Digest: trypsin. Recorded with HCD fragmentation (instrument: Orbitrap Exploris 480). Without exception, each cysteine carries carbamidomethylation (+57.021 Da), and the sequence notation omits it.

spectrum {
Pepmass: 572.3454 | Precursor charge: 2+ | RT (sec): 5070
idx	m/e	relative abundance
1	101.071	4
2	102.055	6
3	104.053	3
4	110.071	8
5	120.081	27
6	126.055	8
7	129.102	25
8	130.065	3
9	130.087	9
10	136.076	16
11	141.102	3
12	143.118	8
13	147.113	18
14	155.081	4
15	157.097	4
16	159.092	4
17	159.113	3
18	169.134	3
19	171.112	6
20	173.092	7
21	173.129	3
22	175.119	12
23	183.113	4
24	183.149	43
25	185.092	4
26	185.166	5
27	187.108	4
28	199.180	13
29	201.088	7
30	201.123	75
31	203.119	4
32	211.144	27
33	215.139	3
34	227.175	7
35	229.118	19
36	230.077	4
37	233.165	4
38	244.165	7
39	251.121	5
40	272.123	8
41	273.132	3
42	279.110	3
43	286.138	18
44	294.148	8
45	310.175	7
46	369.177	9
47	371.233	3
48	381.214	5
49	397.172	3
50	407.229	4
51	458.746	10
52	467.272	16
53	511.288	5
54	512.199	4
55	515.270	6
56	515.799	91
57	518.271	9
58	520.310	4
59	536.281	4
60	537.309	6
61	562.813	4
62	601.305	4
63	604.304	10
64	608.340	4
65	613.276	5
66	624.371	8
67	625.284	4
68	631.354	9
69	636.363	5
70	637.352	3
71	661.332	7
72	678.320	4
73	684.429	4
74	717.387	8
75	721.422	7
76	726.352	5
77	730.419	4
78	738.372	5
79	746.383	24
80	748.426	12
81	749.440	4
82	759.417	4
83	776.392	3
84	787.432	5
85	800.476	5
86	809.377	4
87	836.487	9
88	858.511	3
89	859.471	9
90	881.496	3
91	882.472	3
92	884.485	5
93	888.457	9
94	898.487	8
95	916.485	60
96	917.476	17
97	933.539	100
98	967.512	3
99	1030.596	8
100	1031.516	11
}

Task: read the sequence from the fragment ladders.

At charge 2+, a precursor m/z of 572.3454 gives a neutral mass of 1142.676 Da.

Series: y; read from: C-terminus; start: water plus a proton (19.018):
y1 147.113: +128.095 = K
y2 310.175: +163.062 = Y
y ion 836.487: +526.312 = residues not identified by this step
y ion 933.539: +97.052 = P
y ion 1030.596: +97.057 = P
Remainder from the last y ion to MH+: 113.09 = L/I

From a start of one proton (1.007), the b ions read from the N-terminal end:
b2 211.144: +210.137 = a gap, perhaps L/I + P
b ion 721.422: +510.278 = residues not identified by this step
(MH+ - H2O) less the final b ion: 404.25 = residues not identified by this step

Across the two ladders, b 721.422 to the complement of y 836.487: 413.22 = residues not identified by this step
Across the two ladders, b 721.422 to the complement of y 310.175: 113.09 = L/I

What the steps support is LPP{413.22}LYK; they leave the rest open. Each L may be isoleucine.

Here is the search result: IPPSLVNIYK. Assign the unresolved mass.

413.22 Da is SLVN, whose residues add up to 413.227.
Its calculated mass is 1142.670 Da, and the precursor gives 1142.676.

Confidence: 0.99
Fragment matches: 129.102 is y1-H2O | 130.087 is y1-NH3 | 136.076 is immonium Y | 147.113 is y1 | 183.149 is a2 | 211.144 is b2 | 310.175 is y2 | 467.272 is y8²⁺ | 511.288 is internal PSLVN | 515.799 is y9²⁺ | 608.340 is internal PPSLVN | 624.371 is internal PSLVNI | 721.422 is b7 | 836.487 is y7 | 933.539 is y8 | 1030.596 is y9
Likely also present: DLGLDIHSFK (2+), giving 229.118 is b2 | 286.138 is b3 | 381.214 is y3 | 518.271 is y4 | 631.354 is y5 | 746.383 is y6 | 859.471 is y7 | 916.485 is y8